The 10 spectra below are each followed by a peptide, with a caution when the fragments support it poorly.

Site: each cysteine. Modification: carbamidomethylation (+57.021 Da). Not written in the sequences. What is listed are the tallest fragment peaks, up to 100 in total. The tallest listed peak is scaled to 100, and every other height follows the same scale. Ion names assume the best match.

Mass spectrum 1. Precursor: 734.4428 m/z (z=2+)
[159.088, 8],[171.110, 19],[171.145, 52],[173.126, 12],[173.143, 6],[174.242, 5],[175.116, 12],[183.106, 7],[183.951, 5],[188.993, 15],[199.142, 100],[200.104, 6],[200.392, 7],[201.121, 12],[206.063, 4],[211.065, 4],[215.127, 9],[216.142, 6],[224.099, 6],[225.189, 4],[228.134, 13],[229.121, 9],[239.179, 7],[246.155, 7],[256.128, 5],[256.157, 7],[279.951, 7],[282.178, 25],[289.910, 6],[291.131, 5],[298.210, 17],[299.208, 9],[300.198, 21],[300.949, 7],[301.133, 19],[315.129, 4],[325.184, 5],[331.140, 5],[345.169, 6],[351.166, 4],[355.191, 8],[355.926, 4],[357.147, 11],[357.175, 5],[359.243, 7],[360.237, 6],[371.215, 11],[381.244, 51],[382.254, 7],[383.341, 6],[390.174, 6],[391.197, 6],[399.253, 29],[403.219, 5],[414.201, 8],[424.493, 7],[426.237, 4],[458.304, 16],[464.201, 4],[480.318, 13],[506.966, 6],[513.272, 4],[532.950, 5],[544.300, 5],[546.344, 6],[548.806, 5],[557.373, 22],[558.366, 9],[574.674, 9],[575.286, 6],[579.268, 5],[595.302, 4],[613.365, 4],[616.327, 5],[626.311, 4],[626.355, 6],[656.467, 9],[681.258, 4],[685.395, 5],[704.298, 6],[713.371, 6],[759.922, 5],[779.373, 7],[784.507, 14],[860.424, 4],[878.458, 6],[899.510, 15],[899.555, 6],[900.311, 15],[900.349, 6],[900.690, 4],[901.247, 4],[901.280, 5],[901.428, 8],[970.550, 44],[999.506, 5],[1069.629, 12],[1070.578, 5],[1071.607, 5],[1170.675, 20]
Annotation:
175.116 → y1
246.155 → y2
359.243 → y3
458.304 → y4
557.373 → y5
784.507 → y7
899.510 → y8
970.550 → y9
1069.629 → y10
1170.675 → y11
199.142 → b2
298.210 → b3
399.253 → b4
229.121 → y2-NH3
626.355 → y12-H2O++
381.244 → b4-H2O
480.318 → b5-H2O
171.145 → a2
171.110 → int. VA
173.126 → int. VT-CO
201.121 → int. VT
228.134 → int. QV
315.129 → int. ADQ
414.201 → int. VADQ
382.254 → b4-H2O isotope
558.366 → y5 isotope
Proposed sequence: VVVTVADQVVVLAR
Reliability: almost certain, 99%
Molecular formula: C66H118N18O19 | Bonds covered: 11 of 13

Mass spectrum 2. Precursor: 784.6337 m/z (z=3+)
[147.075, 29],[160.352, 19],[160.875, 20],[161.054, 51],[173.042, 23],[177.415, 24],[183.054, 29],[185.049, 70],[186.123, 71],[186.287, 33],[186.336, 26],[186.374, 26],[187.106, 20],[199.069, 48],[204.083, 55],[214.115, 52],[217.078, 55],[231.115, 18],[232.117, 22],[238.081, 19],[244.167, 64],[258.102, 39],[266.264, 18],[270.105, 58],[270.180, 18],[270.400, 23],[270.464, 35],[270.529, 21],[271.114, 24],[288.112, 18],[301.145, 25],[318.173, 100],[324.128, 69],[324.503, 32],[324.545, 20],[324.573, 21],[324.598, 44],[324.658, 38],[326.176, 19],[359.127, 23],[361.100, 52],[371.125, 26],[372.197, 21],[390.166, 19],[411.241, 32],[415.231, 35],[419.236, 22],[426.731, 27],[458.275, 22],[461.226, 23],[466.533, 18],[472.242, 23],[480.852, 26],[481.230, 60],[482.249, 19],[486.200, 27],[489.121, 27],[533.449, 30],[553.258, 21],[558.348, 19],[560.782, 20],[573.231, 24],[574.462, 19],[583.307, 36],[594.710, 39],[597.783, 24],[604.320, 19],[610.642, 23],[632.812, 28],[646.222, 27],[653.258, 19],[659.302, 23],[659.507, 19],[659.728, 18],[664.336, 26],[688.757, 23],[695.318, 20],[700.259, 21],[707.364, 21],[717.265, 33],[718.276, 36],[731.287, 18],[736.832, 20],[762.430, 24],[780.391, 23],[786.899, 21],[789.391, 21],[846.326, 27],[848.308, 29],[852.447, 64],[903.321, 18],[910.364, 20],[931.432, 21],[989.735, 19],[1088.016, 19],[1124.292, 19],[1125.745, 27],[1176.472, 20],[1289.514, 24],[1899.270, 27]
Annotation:
318.173 → y3
481.230 → y4
1289.514 → y11
731.287 → y19+++
486.200 → b4
646.222 → b5
717.265 → b6
846.326 → b7
903.321 → b8
186.123 → y2-H2O
187.106 → y2-NH3
301.145 → y3-NH3
359.127 → a3
Proposed sequence: CPEVCAEGCECDSGFLYNGK
Reliability: highly likely, 90%
Molecular formula: C95H142N26O36S4 | Bonds covered: 9 of 19

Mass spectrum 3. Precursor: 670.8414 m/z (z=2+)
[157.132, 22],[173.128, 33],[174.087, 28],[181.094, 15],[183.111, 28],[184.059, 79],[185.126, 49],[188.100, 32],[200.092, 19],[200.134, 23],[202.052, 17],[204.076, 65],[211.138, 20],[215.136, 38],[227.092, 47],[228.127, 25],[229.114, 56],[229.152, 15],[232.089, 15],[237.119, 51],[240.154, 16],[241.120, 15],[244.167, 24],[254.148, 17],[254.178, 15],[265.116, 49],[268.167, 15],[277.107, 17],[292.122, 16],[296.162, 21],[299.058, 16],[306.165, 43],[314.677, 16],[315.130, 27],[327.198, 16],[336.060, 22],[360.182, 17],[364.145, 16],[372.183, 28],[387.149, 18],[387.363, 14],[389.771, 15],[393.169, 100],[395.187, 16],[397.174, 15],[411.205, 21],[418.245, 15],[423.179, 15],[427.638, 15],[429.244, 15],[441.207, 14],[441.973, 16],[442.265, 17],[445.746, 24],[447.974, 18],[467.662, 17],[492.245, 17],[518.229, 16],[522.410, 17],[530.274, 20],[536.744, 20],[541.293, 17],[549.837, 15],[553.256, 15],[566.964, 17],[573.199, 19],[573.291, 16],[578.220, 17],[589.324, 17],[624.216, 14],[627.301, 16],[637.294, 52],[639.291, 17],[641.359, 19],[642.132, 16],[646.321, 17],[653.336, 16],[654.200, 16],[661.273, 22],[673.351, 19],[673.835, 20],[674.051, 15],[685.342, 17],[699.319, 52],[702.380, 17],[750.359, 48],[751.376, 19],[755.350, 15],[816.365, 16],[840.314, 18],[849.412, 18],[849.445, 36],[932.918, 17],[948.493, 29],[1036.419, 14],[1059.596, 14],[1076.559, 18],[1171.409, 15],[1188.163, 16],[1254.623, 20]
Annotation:
637.294 → y5
750.359 → y6
849.445 → y7
948.493 → y8
1076.559 → y9
265.116 → b2
393.169 → b3
492.245 → b4
530.274 → y9-NH3++
573.291 → b5-H2O
237.119 → a2
Proposed sequence: TYQVVLGEFER
Reliability: almost certain, 99%
Molecular formula: C61H93N15O19 | Bonds covered: 5 of 10

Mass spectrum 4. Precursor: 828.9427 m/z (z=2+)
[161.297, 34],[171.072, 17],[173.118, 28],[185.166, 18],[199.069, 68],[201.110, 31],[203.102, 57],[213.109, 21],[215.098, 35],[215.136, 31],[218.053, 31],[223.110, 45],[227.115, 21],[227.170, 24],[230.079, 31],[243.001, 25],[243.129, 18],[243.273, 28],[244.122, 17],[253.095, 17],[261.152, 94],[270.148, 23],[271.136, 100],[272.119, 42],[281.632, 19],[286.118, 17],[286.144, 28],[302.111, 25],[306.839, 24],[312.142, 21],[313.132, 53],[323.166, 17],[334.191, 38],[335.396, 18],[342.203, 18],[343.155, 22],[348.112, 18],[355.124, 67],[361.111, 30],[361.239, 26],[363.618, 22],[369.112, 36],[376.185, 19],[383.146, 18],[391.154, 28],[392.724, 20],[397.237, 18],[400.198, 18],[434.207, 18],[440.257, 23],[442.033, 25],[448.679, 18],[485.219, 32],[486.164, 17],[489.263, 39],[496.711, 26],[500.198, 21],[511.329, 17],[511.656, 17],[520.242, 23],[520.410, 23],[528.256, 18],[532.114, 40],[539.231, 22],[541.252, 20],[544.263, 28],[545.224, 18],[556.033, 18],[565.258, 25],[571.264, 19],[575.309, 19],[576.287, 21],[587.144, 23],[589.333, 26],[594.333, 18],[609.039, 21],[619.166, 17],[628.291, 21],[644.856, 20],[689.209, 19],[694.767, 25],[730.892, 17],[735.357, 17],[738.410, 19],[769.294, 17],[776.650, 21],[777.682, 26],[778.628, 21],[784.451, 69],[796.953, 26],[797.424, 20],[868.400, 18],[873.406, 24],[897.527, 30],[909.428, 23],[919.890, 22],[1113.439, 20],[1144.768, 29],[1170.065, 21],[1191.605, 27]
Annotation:
261.152 → y3
376.185 → y4
489.263 → y5
784.451 → y8
392.724 → y8++
897.527 → y9
271.136 → b3
485.219 → b5
244.122 → y3-NH3
440.257 → y9-H2O++
576.287 → b11-NH3++
796.953 → precursor-CH4SO++
Proposed sequence: VNGVDM(ox)KLPVVLDGGK
Reliability: highly likely, 90%
Molecular formula: C72H125N19O23S | Bonds covered: 7 of 15

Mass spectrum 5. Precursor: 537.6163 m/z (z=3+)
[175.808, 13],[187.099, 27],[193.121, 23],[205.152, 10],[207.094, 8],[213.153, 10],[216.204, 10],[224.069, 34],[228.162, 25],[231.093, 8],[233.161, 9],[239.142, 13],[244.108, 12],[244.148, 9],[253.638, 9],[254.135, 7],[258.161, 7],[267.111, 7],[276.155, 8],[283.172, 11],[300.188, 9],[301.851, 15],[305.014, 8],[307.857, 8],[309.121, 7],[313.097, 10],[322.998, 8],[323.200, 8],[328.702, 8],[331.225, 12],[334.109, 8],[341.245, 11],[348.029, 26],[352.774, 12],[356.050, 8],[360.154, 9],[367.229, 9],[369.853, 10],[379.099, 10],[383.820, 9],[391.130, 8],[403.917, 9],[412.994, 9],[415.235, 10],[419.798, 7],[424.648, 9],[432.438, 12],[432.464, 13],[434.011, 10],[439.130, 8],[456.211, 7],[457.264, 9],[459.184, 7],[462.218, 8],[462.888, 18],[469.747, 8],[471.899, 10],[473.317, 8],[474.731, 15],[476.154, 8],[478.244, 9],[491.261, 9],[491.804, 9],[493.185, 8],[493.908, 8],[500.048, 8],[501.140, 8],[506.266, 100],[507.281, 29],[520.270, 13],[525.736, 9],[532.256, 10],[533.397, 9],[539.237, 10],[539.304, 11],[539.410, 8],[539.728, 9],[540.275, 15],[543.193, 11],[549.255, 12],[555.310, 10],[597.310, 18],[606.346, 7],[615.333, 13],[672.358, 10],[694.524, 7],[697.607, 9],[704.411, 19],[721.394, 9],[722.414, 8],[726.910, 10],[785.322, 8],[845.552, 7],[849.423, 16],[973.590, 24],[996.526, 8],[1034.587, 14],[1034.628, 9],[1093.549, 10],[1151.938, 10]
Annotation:
506.266 → y4
253.638 → y4++
849.423 → y7
996.526 → y8
213.153 → b2
300.188 → b3
615.333 → b6
1093.549 → y9-H2O
597.310 → b6-H2O
Proposed sequence: LVSSLDFETLPSFR
Reliability: highly likely, 90%
Molecular formula: C74H115N17O23 | Bonds covered: 5 of 13

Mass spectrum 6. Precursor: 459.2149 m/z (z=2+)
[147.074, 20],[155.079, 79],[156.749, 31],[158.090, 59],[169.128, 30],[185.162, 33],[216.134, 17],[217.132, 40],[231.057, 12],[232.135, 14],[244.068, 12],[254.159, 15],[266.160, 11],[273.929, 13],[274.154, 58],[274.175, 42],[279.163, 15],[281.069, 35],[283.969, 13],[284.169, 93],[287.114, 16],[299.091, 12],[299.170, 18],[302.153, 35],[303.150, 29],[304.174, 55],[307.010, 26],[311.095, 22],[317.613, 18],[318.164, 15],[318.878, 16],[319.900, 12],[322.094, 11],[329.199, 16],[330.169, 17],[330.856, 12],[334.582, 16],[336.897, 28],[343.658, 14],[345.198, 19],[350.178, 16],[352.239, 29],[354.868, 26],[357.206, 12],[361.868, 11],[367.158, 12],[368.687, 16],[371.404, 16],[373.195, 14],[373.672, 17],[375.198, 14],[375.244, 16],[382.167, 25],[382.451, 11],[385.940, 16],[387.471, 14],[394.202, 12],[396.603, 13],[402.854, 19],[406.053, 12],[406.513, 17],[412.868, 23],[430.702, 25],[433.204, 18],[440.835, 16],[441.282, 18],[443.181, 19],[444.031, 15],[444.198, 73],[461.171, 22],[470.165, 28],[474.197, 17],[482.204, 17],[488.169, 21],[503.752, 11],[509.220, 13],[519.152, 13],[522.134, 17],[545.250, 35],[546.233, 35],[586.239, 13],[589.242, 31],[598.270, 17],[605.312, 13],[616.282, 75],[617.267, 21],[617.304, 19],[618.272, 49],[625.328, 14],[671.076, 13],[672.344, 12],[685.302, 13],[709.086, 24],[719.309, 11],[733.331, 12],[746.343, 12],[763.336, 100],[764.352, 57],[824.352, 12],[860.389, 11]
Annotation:
284.169 → y2
444.198 → y3
545.250 → y4
616.282 → y5
763.336 → y6
382.167 → y6++
860.389 → y7
430.702 → y7++
155.079 → b2
302.153 → b3
373.195 → b4
266.160 → y2-H2O
598.270 → y5-H2O
746.343 → y6-NH3
373.672 → y6-NH3++
274.154 → a3
764.352 → y6 isotope
Proposed sequence: GPFATCHK
Reliability: almost certain, 99%
Molecular formula: C40H60N12O11S | Bonds covered: 6 of 7

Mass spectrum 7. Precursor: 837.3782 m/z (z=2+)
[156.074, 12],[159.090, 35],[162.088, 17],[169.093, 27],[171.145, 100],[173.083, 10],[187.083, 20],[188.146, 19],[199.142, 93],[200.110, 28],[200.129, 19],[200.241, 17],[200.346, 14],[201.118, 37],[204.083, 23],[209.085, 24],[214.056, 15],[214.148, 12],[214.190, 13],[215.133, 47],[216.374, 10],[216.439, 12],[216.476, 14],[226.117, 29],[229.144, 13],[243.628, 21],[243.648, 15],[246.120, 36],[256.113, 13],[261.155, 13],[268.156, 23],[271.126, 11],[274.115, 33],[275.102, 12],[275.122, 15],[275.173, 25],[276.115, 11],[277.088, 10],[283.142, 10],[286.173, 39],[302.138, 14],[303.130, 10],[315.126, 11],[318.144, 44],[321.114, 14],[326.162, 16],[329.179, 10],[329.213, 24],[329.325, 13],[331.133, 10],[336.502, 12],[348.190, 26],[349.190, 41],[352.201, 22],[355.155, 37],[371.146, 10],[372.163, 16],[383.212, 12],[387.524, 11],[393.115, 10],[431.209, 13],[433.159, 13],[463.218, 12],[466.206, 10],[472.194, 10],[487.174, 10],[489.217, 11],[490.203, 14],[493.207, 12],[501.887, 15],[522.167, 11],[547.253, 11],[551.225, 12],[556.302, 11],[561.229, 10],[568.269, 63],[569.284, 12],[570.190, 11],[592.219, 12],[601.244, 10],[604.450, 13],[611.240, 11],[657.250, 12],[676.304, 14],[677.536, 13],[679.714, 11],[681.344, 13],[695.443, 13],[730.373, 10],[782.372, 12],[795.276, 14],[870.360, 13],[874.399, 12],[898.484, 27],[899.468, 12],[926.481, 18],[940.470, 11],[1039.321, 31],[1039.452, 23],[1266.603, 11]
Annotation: no ion series assigned
Proposed sequence: unidentified

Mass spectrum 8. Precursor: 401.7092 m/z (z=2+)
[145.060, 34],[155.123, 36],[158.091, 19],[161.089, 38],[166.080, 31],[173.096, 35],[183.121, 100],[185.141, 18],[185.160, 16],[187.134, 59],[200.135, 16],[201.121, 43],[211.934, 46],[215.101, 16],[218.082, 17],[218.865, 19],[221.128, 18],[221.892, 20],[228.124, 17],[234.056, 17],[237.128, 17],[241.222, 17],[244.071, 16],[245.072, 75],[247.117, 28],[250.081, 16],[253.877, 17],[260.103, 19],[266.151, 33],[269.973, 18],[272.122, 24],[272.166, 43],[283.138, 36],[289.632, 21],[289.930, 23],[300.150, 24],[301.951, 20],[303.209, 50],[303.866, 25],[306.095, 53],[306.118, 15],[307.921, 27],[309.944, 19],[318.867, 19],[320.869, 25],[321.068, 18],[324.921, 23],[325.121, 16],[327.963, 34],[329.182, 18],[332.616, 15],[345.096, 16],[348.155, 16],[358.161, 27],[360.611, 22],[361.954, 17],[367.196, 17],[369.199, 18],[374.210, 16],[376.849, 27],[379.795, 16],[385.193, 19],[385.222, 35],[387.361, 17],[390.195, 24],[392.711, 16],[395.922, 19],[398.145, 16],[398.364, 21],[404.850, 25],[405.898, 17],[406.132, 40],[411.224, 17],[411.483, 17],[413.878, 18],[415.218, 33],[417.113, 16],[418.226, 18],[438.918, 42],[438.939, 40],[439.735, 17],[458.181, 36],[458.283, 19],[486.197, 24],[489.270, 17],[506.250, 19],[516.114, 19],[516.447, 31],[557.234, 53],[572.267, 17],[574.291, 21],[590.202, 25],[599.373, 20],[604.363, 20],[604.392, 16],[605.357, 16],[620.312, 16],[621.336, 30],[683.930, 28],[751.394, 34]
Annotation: no ion series assigned
Proposed sequence: unassigned

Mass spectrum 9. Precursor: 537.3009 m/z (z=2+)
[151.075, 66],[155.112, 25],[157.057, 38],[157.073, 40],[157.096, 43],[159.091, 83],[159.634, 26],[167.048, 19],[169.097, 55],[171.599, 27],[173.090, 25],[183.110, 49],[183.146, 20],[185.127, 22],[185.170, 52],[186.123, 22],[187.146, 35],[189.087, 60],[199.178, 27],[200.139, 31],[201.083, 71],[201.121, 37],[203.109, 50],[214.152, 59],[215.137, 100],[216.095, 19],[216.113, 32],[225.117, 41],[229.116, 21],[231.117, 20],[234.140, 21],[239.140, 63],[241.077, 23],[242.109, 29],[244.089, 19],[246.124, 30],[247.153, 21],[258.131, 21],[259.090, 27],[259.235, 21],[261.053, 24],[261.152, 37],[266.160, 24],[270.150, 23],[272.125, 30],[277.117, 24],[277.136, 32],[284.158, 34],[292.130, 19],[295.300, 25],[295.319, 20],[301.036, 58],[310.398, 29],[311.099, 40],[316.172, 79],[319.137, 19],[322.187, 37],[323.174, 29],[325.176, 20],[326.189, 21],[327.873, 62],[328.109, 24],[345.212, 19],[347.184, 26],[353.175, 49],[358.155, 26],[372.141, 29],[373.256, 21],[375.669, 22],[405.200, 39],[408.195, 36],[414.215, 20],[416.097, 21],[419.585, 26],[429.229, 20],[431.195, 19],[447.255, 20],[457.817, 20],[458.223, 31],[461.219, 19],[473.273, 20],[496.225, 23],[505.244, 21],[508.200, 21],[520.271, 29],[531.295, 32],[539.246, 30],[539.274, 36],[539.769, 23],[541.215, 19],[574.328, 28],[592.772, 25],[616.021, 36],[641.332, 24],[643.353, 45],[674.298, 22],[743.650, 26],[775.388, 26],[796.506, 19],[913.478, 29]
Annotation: no ion series assigned
Proposed sequence: none found

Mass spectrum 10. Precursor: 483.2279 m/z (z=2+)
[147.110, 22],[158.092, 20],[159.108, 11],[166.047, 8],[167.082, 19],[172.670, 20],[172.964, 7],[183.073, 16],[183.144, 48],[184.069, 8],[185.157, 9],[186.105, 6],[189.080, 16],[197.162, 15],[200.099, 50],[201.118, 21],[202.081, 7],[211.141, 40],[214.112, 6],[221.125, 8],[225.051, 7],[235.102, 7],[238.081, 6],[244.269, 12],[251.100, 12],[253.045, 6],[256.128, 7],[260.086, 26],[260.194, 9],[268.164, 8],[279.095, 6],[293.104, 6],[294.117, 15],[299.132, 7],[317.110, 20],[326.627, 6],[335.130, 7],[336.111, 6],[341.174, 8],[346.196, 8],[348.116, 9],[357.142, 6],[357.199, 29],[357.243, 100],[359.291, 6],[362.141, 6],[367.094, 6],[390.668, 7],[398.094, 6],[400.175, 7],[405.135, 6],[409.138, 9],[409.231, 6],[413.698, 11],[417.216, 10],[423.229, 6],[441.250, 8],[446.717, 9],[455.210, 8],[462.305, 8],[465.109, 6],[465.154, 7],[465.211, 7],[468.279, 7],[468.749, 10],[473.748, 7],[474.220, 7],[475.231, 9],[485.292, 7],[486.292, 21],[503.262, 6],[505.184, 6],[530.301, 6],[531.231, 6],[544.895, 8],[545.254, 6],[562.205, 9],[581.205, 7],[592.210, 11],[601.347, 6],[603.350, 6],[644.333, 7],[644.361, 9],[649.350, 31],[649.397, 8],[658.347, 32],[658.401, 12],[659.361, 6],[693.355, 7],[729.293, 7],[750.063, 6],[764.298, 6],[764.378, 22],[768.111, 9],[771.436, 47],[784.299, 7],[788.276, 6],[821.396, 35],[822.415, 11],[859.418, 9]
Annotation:
147.110 → y1
260.194 → y2
357.243 → y3
486.292 → y4
649.350 → y5
764.378 → y6
821.396 → y7
202.081 → b3
317.110 → b4
468.279 → y4-H2O
184.069 → b3-H2O
474.220 → precursor-H2O++
260.086 → int. SGD
336.111 → int. GDY
465.154 → int. GDYE
505.184 → int. DYEP
Proposed sequence: GSGDYEPIK
Reliability: highly likely, 95%
Molecular formula: C42H64N10O16 | Bonds covered: 7 of 8

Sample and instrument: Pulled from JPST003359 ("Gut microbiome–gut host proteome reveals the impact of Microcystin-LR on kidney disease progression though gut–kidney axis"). Proteins were digested with trypsin.